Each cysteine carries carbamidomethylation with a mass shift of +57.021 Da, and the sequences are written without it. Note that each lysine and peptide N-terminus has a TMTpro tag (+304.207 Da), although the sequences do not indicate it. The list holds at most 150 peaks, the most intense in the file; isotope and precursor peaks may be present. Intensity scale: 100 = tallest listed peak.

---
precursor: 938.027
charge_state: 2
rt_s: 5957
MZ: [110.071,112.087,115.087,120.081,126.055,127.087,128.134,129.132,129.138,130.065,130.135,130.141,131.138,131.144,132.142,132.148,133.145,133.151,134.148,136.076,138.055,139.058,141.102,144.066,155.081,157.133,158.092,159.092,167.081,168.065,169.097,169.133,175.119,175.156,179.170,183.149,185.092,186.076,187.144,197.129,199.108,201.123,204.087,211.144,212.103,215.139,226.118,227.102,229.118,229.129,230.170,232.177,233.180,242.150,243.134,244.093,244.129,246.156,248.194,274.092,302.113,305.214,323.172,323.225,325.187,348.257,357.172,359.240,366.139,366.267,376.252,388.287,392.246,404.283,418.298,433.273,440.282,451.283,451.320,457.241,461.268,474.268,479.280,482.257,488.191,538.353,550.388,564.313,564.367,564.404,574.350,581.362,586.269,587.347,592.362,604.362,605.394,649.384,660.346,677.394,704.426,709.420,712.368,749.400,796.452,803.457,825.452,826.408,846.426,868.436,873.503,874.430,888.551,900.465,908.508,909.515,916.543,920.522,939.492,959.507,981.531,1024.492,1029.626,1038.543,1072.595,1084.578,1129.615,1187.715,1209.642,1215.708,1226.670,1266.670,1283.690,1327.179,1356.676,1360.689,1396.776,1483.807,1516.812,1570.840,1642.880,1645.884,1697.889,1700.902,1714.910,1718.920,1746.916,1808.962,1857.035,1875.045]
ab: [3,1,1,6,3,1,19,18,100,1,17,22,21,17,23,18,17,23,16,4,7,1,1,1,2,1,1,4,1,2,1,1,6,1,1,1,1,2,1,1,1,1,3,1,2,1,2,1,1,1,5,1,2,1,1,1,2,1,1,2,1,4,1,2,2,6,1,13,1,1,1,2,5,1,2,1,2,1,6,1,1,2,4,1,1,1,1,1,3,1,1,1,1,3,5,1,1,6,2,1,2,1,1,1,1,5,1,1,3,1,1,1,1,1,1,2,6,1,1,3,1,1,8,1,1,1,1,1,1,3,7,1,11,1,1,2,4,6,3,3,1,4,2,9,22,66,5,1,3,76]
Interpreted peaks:
- 112.087: imm R-17
- 128.134: tag reporter
- 129.132: tag reporter
- 129.138: tag reporter
- 130.135: tag reporter
- 130.141: tag reporter
- 131.138: tag reporter
- 131.144: tag reporter
- 132.142: tag reporter
- 132.148: tag reporter
- 133.145: tag reporter
- 133.151: tag reporter
- 134.148: tag reporter
- 158.092: y1-17
- 159.092: imm W
- 175.119: y1
- 212.103: internal GPG
- 229.129: y2-17
- 246.156: y2
- 305.214: tag ion
- 325.187: internal LGPG
- 359.240: y3
- 392.246: b1
- 451.283: a2
- 457.241: y4-17
- 461.268: b2-18
- 474.268: y4
- 479.280: b2
- 488.191: internal WWD
- 564.367: a3
- 574.350: b3-18
- 592.362: b3
- 649.384: b4
- 660.346: y5
- 803.457: b6
- 846.426: y6
- 888.551: a7
- 916.543: b7
- 959.507: y7
- 1029.626: b8
- 1072.595: y8
- 1129.615: y9
- 1187.715: a9
- 1209.642: y10-17
- 1215.708: b9
- 1226.670: y10
- 1266.670: y11-17
- 1283.690: y11
- 1396.776: y12
- 1483.807: y13
- 1516.812: b11
- 1875.045: precursor
Proposed peptides:
- SSLGPGLLWWDLAR 99%
Mods: only the fixed ones | Molecular formula: C82[13C]7H136N20[15N]2O22 | Monoisotopic mass: 1874.0375 Da | Bonds covered: 13 of 13 | Observed mass: 1874.039 Da | Stretches of unproven order: none

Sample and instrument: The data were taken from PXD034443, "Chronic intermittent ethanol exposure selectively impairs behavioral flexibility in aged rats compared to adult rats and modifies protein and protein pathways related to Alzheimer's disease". The origin of the sample is Rattus norvegicus. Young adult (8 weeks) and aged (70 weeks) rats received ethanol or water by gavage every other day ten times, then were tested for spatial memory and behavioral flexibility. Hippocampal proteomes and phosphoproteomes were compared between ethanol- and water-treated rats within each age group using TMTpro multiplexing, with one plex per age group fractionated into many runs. Sample conditions: material: hippocampus; time: aged (70 weeks old at start); tmt mix: ethanol gavage and water gavage rats; fraction: 19. Enzymatic digestion was performed using trypsin. Run on Q Exactive HF.